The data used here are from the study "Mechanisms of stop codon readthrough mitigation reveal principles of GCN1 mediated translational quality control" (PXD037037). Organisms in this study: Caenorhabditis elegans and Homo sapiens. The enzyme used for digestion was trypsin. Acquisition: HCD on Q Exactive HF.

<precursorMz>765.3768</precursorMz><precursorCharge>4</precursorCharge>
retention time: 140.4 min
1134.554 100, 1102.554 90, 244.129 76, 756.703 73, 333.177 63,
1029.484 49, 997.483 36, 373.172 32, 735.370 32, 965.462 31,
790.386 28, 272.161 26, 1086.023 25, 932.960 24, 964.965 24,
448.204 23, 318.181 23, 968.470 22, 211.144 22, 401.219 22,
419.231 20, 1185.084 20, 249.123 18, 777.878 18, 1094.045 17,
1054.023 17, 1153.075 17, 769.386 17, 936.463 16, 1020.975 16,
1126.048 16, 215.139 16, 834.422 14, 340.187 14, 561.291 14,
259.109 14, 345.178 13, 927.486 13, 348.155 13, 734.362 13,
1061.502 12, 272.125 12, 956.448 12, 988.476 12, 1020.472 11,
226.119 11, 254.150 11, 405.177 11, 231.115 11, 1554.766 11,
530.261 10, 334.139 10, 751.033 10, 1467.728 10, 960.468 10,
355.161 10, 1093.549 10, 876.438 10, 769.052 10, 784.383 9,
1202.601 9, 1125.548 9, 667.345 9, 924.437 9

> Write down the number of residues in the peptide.
Residue count: 27.

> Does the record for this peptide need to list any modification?
The answer is yes: oxidation on M13.

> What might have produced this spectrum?
TAAEFGLTPIENM[Oxidation]LSHQLERNEIDGEK (0.99)

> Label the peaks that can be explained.
333.177 = y3 +GEK | 448.204 = y4 +D | 561.291 = y5 +I | 960.468 = y8 +RNE | 1202.601 = y10 +LE | 1467.728 = y12 +HQ | 734.362 = y12^2 | 1554.766 = y13 +S | 777.878 = y13^2 | 834.422 = y14^2 +L | 964.965 = y16^2 +NM[Oxidation] | 1029.484 = y17^2 +E | 1086.023 = y18^2 +I | 1134.554 = y19^2 +P | 756.703 = y19^3 | 244.129 = b3 +TAA | 373.172 = b4 +E | 1185.084 = b21^2 | 790.386 = b21^3 | 932.960 = y16-64^2 | 956.448 = y16-17^2 | 997.483 = y17-64^2 | 1020.472 = y17-18^2 | 1020.975 = y17-17^2 | 1054.023 = y18-64^2 | 1102.554 = y19-64^2 | 1125.548 = y19-18^2 | 1126.048 = y19-17^2 | 226.119 = b3-18 | 355.161 = b4-18 | 345.178 = a4 | 211.144 = internal PI | 215.139 = internal LT | 254.150 = internal GLT-18 | 272.125 = internal AAE | 272.161 = internal GLT | 318.181 = internal FGL | 334.139 = internal EFG | 340.187 = internal PIE | 348.155 = internal AEF | 405.177 = internal AEFG | 419.231 = internal FGLT | 965.462 = y16^2 M+1